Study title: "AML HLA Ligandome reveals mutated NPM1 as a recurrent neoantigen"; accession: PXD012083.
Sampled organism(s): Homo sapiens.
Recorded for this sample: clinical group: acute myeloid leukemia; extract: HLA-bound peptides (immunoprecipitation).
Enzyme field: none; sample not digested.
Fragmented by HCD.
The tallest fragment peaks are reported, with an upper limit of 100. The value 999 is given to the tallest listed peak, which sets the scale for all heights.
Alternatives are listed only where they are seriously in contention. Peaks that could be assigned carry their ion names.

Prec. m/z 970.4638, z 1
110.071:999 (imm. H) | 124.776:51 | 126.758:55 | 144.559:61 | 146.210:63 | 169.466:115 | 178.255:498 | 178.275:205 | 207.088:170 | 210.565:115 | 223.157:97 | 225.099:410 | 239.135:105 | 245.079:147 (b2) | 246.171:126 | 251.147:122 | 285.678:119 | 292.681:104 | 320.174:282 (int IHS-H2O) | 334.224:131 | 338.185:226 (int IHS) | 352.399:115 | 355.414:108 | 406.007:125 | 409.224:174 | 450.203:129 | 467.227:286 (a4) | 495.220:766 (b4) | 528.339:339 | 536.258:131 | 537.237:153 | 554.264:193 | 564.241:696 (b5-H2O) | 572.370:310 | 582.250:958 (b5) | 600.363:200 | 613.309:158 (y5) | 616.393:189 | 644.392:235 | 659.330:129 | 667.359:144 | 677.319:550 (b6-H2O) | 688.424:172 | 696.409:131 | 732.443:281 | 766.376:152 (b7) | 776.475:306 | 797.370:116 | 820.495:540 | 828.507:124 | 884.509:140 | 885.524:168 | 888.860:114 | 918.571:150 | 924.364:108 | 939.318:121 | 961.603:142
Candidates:
1) DEIHSIAW [firm]
Calculated mass: 969.4556 Da
Mass error: +1.0 ppm
Matched intensity: 40%
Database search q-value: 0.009
Protein: Gem-associated protein 5 (GEMIN5, Q8TEQ6)
Location: 196-203
Residues whose order the peaks leave open: D1-E2, I6-A7